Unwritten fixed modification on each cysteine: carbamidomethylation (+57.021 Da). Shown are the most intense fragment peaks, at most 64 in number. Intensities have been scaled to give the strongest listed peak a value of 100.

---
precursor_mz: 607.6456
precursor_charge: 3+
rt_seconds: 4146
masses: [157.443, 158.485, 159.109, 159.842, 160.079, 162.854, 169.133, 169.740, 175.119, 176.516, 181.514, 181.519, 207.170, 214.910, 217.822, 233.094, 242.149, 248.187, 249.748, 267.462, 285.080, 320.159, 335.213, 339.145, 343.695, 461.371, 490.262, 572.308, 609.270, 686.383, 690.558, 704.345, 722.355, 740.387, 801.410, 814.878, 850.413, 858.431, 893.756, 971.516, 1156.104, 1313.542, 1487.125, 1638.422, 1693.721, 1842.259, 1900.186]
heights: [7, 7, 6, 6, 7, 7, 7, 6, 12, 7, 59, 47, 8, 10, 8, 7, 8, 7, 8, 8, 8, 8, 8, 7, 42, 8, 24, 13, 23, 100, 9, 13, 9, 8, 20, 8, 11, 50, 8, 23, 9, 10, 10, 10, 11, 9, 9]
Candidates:
* MTFASAIQIGDPVSIDR: 99%
Mods: none
Chemical formula: C79H129N21O26S
Monoisotopic mass: 1819.9138 Da
Intensity explained: 51%
Protein: threonine synthase (CHLRE_10g451900v5, A8HZZ1)
Residues: 368-384
Protein's organism: Chlamydomonas reinhardtii
Order taken from the database: M1-T2, F3-A6, P12-V13, S14-D16
Peak annotations: 686.383 (y6); 858.431 (y8); 343.695 (y6 2+); 490.262 (y4); 971.516 (y9); 609.270 (b6); 801.410 (y7); 704.345 (b7-H2O); 572.308 (y5-NH3); 175.119 (y1); 850.413 (b8); 722.355 (b7); 242.149 (internal-IQ); 320.159 (internal-TFA); 233.094 (b2)

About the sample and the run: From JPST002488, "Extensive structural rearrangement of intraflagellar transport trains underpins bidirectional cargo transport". Biological source: Chlamydomonas reinhardtii. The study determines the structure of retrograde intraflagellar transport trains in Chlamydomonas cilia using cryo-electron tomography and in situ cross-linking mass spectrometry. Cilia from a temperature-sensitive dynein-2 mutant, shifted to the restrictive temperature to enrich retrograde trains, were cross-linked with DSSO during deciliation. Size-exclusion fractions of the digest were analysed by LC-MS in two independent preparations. Experimental condition: strain: CC-4422 (dhc1b-3, mt+); genotype: dhc1b-3 temperature-sensitive dynein-2 heavy chain mutant; material: cilia; treatment: 34 °C for 10 hours, in situ DSSO cross-linking; medium: Tris-acetate-phosphate (TAP); extract: DSSO cross-linked peptides, size exclusion chromatography fraction; fraction: SEC C4. Digestion protease: trypsin. Acquisition instrument: Orbitrap Eclipse.